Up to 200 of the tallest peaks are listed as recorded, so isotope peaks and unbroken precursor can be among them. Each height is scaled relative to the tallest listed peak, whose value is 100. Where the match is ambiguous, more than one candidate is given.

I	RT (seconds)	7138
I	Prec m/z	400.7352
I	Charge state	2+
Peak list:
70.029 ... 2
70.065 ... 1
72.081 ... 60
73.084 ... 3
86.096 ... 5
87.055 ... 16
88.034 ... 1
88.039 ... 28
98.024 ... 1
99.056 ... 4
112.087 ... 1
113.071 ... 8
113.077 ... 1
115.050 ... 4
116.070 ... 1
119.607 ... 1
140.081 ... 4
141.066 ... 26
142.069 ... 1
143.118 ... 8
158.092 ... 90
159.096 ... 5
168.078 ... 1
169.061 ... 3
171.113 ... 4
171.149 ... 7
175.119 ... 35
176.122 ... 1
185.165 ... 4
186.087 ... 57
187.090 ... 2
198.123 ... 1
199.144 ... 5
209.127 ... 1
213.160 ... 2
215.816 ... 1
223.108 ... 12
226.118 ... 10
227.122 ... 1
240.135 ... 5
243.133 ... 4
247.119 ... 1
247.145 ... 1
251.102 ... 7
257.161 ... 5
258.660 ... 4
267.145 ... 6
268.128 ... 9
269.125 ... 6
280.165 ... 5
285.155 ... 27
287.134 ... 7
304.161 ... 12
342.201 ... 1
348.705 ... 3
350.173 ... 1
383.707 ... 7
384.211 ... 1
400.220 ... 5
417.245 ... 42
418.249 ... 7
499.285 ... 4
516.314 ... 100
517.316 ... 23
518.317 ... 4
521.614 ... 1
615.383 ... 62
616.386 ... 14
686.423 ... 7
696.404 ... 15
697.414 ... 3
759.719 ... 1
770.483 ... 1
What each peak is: 175.119 -> y1 +R | 304.161 -> y2 +E | 417.245 -> y3 +L | 516.314 -> y4 +V | 258.660 -> y4++ | 615.383 -> y5 +V | 686.423 -> y6 +A | 186.087 -> b2 +NA | 285.155 -> b3 +V | 287.134 -> y2-NH3 | 499.285 -> y4-NH3 | 168.078 -> b2-H2O | 169.061 -> b2-NH3 | 267.145 -> b3-H2O | 268.128 -> b3-NH3 | 87.055 -> a1 | 158.092 -> a2 | 257.161 -> a3 | 143.118 -> internal AV-CO | 171.113 -> internal AV | 171.149 -> internal VV-CO | 185.165 -> internal VL-CO | 199.144 -> internal VV | 213.160 -> internal VL | 243.133 -> internal LE | 342.201 -> internal VLE | 72.081 -> V immonium | 86.096 -> L/I immonium | 112.087 -> R-NH3 immonium | 73.084 -> V immonium 13C | 159.096 -> a2 13C | 176.122 -> y1 13C | 187.090 -> b2 13C | 418.249 -> y3 13C | 517.316 -> y4 13C | 518.317 -> y4 13C2 | 616.386 -> y5 13C
Ranked matches: {"NAVVLER": "very strong"}
Chemical formula: C34H61N11O11 | Explained intensity: 79% | Species: Helicobacter pylori | Observed mass: 799.456 Da

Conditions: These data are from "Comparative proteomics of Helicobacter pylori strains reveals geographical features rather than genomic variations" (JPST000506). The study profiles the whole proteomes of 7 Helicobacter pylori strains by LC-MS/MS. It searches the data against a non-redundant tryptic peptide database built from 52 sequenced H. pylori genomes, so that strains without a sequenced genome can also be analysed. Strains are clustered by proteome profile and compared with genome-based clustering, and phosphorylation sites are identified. Recorded for this sample: organism: Helicobacter pylori. Digestion protease: trypsin.